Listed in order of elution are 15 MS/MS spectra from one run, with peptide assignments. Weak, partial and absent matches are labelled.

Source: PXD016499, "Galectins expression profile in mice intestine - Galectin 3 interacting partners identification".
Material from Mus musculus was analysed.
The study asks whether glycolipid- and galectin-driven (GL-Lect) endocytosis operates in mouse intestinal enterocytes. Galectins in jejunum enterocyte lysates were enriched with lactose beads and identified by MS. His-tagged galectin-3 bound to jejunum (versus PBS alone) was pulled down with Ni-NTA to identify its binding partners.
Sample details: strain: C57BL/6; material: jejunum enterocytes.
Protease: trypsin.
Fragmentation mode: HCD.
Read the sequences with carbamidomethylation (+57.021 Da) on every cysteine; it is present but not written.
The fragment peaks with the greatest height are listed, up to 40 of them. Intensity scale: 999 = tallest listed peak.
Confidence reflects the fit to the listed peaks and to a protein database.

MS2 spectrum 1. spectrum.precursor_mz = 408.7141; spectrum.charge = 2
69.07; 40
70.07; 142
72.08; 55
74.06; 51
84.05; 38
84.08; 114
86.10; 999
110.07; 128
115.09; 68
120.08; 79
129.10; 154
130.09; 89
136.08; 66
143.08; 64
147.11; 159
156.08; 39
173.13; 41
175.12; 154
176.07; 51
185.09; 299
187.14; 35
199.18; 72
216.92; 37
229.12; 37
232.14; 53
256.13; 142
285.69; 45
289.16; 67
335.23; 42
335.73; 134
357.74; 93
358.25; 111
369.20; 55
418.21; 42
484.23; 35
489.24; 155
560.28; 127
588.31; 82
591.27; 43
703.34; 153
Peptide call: IN(deam)GLENR - 0.99
Monoisotopic mass: 815.4137 Da
Share of listed intensity explained: 36%
Neutral mass: 815.414 Da
Explained peaks: 175.12 y1 | 289.16 y2 | 418.21 y3 | 588.31 y5 | 703.34 y6 | 229.12 b2 | 84.05 immonium E-H2O | 86.10 immonium L/I

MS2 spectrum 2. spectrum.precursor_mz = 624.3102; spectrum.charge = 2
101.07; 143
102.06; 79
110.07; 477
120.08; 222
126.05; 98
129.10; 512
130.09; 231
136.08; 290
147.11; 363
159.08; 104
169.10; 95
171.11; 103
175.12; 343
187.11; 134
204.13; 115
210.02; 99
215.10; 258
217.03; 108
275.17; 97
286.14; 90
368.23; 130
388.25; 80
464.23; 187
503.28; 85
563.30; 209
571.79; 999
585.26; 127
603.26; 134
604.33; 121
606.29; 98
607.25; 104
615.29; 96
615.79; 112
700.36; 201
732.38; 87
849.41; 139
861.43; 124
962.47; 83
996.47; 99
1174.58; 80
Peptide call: none found
Neutral mass: 1246.606 Da

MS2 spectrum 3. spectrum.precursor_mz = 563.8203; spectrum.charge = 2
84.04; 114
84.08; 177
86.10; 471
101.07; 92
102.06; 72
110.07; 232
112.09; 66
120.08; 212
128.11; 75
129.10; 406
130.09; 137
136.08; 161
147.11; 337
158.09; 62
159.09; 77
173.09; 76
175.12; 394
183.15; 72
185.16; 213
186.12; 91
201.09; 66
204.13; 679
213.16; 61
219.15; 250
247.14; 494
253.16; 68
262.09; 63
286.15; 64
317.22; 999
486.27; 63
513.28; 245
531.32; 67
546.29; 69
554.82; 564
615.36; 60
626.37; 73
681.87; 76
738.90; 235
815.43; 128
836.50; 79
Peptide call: (ac)-LRAEAQQLR - 0.50
Neutral mass: 1125.626 Da
Explained peaks: 175.12 y1 | 615.36 y5 | 815.43 y7 | 486.27 y8(2+) | 158.09 y1-NH3 | 128.11 a1 | 554.82 prec-H2O(2+) | 84.04 immonium E-H2O | 86.10 immonium L/I | 101.07 immonium Q | 102.06 immonium E | 112.09 immonium R-NH3

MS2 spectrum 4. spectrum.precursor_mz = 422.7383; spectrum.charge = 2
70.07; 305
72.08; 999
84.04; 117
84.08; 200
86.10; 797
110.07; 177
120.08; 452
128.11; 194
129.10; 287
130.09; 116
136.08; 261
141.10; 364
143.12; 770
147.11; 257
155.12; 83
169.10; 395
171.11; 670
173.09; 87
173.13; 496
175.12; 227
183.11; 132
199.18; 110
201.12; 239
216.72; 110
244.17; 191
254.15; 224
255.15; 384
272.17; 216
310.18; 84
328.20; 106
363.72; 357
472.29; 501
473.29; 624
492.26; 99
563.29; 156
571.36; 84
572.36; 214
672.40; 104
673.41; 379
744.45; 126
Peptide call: (+26)-AALAGYPR - 0.80
Neutral mass: 843.462 Da
Explained peaks: 175.12 y1 | 272.17 y2 | 492.26 y4 | 563.29 y5 | 169.10 b2 | 255.15 y2-NH3 | 141.10 a2 | 70.07 immonium P | 86.10 immonium L/I | 136.08 immonium Y

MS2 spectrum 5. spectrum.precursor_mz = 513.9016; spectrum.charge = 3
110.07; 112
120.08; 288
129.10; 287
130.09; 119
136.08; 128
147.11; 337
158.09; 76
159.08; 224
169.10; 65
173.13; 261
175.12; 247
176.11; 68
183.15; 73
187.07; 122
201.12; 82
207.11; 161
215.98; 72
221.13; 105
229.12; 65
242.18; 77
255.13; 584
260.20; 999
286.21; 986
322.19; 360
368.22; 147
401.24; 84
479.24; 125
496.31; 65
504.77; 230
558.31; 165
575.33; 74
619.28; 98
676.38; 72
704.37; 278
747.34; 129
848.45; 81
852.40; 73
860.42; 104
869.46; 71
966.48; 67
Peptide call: DAVECLNYQHYK - 0.70
Neutral mass: 1538.683 Da
Explained peaks: 147.11 y1 | 852.40 y6 | 187.07 b2 | 129.10 y1-H2O | 130.09 y1-NH3 | 159.08 a2 | 110.07 immonium H | 136.08 immonium Y

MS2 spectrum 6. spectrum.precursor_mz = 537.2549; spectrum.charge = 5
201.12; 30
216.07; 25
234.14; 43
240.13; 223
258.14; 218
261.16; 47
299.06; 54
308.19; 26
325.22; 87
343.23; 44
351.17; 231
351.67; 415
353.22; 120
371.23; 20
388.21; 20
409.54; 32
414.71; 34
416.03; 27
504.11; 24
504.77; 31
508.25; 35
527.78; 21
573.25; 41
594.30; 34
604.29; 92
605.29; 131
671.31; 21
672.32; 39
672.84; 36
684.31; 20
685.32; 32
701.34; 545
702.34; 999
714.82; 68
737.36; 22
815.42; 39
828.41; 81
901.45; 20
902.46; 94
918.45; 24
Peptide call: (+26)-VYM(ox)GHGGKPWVSDFNHPHYQAGR - 0.25
Neutral mass: 2681.238 Da
Explained peaks: 594.30 y5 | 828.41 y7 | 414.71 y7(2+) | 671.31 y11(2+) | 714.82 y12(2+) | 604.29 y15(3+) | 261.16 a2

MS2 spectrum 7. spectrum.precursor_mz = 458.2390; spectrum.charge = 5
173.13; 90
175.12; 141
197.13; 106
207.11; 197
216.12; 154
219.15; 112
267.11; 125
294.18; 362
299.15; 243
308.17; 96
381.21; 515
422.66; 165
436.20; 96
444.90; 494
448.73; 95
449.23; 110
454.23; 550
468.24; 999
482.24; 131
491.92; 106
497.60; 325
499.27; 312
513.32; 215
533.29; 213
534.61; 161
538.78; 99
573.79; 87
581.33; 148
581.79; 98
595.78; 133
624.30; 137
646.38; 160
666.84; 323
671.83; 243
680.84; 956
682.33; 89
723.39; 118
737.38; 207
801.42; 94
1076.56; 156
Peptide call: no peptide assigned
Neutral mass: 2286.159 Da

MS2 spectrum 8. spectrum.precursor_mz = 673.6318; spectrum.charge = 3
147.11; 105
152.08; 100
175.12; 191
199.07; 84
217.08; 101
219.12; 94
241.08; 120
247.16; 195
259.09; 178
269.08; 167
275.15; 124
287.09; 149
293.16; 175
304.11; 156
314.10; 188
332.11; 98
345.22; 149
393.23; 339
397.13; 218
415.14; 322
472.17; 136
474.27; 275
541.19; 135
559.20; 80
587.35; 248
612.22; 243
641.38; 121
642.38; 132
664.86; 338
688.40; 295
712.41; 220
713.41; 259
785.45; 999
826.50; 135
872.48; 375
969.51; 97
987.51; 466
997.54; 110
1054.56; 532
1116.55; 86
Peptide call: (ac)-DEQGSAADSEDSPTIEAVR - 0.85
Monoisotopic mass: 2017.8712 Da
Share of listed intensity explained: 66%
Neutral mass: 2017.874 Da
Explained peaks: 175.12 y1 | 345.22 y3 | 474.27 y4 | 587.35 y5 | 688.40 y6 | 785.45 y7 | 393.23 y7(2+) | 872.48 y8 | 987.51 y9 | 1116.55 y10 | 287.09 b2 | 415.14 b3 | 472.17 b4 | 559.20 b5 | 969.51 y9-H2O | 269.08 b2-H2O | 397.13 b3-H2O | 541.19 b5-H2O | 612.22 b6-H2O | 259.09 a2 | 199.07 int. SE-H2O | 217.08 int. SE | 314.10 int. DSE-H2O | 332.11 int. DSE

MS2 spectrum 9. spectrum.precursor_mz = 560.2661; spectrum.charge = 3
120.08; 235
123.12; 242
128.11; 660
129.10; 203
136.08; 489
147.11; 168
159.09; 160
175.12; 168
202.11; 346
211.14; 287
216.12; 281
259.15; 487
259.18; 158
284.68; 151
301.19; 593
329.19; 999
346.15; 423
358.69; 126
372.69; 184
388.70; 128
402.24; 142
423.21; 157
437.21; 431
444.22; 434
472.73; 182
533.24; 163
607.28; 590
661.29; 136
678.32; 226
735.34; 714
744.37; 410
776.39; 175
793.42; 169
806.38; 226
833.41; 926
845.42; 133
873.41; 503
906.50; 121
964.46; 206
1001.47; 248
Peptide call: (+26)-IFRDGEEAGAYDGPR - 0.75
Neutral mass: 1677.776 Da
Explained peaks: 175.12 y1 | 329.19 y3 | 444.22 y4 | 607.28 y5 | 678.32 y6 | 735.34 y7 | 806.38 y8 | 744.37 b6 | 372.69 b6(2+) | 873.41 b7 | 437.21 b7(2+) | 472.73 b8(2+) | 1001.47 b9 | 259.18 a2 | 845.42 a7 | 120.08 immonium F | 136.08 immonium Y

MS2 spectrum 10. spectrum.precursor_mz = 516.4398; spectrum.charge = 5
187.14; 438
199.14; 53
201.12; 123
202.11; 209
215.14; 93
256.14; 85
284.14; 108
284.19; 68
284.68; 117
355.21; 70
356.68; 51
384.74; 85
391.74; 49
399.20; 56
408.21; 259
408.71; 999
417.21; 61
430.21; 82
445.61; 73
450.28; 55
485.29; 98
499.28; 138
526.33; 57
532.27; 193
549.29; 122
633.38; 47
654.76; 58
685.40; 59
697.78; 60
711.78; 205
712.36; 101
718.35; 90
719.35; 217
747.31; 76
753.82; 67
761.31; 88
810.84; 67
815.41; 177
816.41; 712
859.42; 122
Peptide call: VVTVFSVADGYSENNVFYGHHAK plus a calcium ion in place of two protons (+37.947 Da), site not determined - 0.40
Neutral mass: 2577.163 Da
Explained peaks: 355.21 y3 | 549.29 y5 | 712.36 y6 | 356.68 y6(2+) | 859.42 y7 | 430.21 y7(2+) | 199.14 b2 | 201.12 y2-NH3

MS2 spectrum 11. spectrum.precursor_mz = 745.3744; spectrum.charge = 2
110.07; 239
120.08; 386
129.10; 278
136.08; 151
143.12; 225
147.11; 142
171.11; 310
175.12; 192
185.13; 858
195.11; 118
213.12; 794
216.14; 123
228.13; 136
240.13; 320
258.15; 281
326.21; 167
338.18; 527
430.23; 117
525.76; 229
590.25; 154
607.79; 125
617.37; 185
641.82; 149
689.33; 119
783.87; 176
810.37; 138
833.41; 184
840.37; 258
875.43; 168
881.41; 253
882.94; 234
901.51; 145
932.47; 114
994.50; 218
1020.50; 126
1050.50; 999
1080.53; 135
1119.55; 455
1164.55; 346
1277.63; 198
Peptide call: (fo)-AILNPLCQVDYR - 0.70
Neutral mass: 1488.734 Da
Explained peaks: 175.12 y1 | 338.18 y2 | 840.37 y6 | 1050.50 y8 | 525.76 y8(2+) | 1164.55 y9 | 1277.63 y10 | 213.12 b2 | 326.21 b3 | 195.11 b2-H2O | 185.13 a2 | 228.13 int. LN | 136.08 immonium Y

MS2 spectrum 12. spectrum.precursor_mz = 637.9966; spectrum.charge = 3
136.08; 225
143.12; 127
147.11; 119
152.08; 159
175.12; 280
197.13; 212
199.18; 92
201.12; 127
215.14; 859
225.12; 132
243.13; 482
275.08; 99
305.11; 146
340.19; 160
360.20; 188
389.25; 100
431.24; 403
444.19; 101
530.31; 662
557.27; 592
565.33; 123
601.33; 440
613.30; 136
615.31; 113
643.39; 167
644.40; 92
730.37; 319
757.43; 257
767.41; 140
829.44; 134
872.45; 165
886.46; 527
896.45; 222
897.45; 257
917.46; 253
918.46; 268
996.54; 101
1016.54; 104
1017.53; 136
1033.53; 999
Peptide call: (ac)-HTYLPLEVCNIVAGQR - 0.80
Neutral mass: 1910.968 Da
Explained peaks: 175.12 y1 | 360.20 y3 | 431.24 y4 | 530.31 y5 | 643.39 y6 | 757.43 y7 | 917.46 y8 | 1016.54 y9 | 444.19 b3 | 557.27 b4 | 767.41 b6 | 896.45 b7 | 152.08 a1 | 340.19 int. PLE | 136.08 immonium Y | 918.46 y8 isotope

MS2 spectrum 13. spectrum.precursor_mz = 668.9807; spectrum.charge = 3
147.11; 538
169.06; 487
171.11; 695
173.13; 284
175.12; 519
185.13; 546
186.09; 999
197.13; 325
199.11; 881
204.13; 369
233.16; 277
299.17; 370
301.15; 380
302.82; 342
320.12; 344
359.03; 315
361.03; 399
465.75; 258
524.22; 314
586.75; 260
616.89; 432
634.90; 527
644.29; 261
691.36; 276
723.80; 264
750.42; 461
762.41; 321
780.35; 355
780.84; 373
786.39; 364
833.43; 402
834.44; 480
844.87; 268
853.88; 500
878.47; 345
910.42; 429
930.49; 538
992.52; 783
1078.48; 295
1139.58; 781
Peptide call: GQLFIDDTFPAAASSIGEK plus a calcium ion in place of two protons (+37.947 Da), site not determined - 0.90
Neutral mass: 2003.920 Da
Explained peaks: 147.11 y1 | 691.36 y7 | 833.43 y9 | 930.49 y10 | 465.75 y10(2+) | 723.80 y14(2+) | 780.35 y15(2+) | 853.88 y16(2+) | 910.42 y17(2+) | 186.09 b2 | 299.17 b3 | 844.87 y16-H2O(2+) | 169.06 b2-NH3

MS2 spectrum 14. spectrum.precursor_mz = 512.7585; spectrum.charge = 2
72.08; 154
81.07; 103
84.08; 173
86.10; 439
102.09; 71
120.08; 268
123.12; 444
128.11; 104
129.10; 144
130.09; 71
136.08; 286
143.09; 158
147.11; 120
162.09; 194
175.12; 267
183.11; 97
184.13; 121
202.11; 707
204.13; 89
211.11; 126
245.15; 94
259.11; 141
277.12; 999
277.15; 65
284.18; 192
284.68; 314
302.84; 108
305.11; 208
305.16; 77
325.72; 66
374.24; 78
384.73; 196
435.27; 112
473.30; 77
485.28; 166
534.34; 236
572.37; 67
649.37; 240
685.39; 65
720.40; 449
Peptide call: (+26)-DYADVLFR - 0.80
Neutral mass: 1023.502 Da
Explained peaks: 175.12 y1 | 435.27 y3 | 534.34 y4 | 649.37 y5 | 720.40 y6 | 305.11 b2 | 305.16 y2-NH3 | 277.12 a2 | 72.08 immonium V | 86.10 immonium L/I | 120.08 immonium F | 136.08 immonium Y

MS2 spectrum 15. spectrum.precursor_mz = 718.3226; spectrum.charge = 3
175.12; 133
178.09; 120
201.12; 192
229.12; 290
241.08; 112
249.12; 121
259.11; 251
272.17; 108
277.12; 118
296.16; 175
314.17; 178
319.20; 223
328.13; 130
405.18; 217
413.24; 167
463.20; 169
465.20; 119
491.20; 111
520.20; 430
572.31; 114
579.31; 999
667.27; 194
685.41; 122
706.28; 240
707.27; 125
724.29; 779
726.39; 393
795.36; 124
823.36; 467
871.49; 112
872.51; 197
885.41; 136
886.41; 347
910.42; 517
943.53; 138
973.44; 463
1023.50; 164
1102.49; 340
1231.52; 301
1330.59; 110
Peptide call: (ac)-YAQDFGVVEESCFPYTAK - 0.90
Monoisotopic mass: 2151.9459 Da
Share of listed intensity explained: 68%
Neutral mass: 2151.946 Da
Explained peaks: 319.20 y3 | 579.31 y5 | 726.39 y6 | 886.41 y7 | 973.44 y8 | 1102.49 y9 | 1231.52 y10 | 1330.59 y11 | 277.12 b2 | 405.18 b3 | 520.20 b4 | 667.27 b5 | 724.29 b6 | 823.36 b7 | 201.12 y2-NH3 | 706.28 b6-H2O | 707.27 b6-NH3 | 178.09 a1 | 249.12 a2 | 795.36 a7 | 229.12 int. VE